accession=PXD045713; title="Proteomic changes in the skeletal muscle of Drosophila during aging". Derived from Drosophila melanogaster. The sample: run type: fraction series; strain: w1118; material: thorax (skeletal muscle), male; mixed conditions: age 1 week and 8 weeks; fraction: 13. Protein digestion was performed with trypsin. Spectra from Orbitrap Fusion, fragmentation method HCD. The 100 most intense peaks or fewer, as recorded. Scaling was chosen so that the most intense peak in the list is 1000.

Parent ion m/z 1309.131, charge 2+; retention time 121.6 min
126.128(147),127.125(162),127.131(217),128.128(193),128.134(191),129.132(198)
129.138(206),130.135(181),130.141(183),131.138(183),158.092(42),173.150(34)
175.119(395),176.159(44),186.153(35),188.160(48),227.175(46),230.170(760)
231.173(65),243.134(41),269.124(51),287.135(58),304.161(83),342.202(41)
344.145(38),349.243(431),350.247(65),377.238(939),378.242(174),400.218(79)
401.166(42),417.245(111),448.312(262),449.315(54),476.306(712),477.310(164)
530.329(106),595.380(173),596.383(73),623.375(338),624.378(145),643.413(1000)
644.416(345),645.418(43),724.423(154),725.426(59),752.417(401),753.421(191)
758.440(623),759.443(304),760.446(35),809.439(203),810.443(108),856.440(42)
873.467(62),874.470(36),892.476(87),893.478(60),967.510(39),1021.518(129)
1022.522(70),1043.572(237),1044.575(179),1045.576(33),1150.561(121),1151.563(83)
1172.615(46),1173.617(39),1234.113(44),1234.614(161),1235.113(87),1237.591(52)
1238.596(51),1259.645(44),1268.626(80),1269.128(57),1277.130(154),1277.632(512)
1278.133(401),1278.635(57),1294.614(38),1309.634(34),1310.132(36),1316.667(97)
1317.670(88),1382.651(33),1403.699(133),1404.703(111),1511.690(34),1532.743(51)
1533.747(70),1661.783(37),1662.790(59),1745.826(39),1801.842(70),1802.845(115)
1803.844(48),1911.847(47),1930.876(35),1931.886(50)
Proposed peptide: (+229.16)-FVFEGM(+15.99)EESGSEGLDDLLLER (prob. 0.99)
Molecular formula: C111[13C]4H178N25[15N]O41S; Monoisotopic mass: 2616.2468 Da; Matched intensity: 88%; Residues the ladder does not order: G13-L14
Peak identities: 175.119 y1 +R | 304.161 y2 +E | 417.245 y3 +L | 530.329 y4 +L | 643.413 y5 +L | 758.440 y6 +D | 873.467 y7 +D | 1043.572 y9 +GL | 1172.615 y10 +E | 1259.645 y11 +S | 1316.667 y12 +G | 1403.699 y13 +S | 1532.743 y14 +E | 1661.783 y15 +E | 377.238 b1 +(+229.16)-F | 476.306 b2 +V | 623.375 b3 +F | 752.417 b4 +E | 809.439 b5 +G | 158.092 y1-NH3 | 287.135 y2-NH3 | 400.218 y3-NH3 | 856.440 y7-NH3 | 1801.842 y17-CH4SO | 1930.876 y18-CH4SO | 892.476 b6-CH4SO | 1021.518 b7-CH4SO | 1150.561 b8-CH4SO | 1237.591 b9-CH4SO | 1294.614 b10-CH4SO | 349.243 a1 | 448.312 a2 | 595.380 a3 | 724.423 a4 | 1277.130 parent-CH4SO 2+ | 227.175 int. LL | 243.134 int. LE | 342.202 int. DLL | 344.145 int. LDD | 401.166 int. GLDD | 230.170 cleaved tag | 126.128 tag reporter | 127.125 tag reporter | 127.131 tag reporter | 128.128 tag reporter | 128.134 tag reporter | 129.132 tag reporter | 129.138 tag reporter | 130.135 tag reporter | 130.141 tag reporter | 131.138 tag reporter | 231.173 cleaved tag isotope | 350.247 a1 isotope | 378.242 b1 isotope | 449.315 a2 isotope | 477.310 b2 isotope | 596.383 a3 isotope | 624.378 b3 isotope | 644.416 y5 isotope | 645.418 y5 2nd isotope | 725.426 a4 isotope | 753.421 b4 isotope | 759.443 y6 isotope | 760.446 y6 2nd isotope | 810.443 b5 isotope | 874.470 y7 isotope | 893.478 b6-CH4SO isotope | 1022.522 b7-CH4SO isotope | 1044.575 y9 isotope | 1045.576 y9 2nd isotope | 1151.563 b8-CH4SO isotope | 1173.617 y10 isotope | 1238.596 b9-CH4SO isotope | 1317.670 y12 isotope | 1404.703 y13 isotope | 1533.747 y14 isotope | 1662.790 y15 isotope | 1802.845 y17-CH4SO isotope | 1803.844 y17-CH4SO 2nd isotope | 1931.886 y18-CH4SO isotope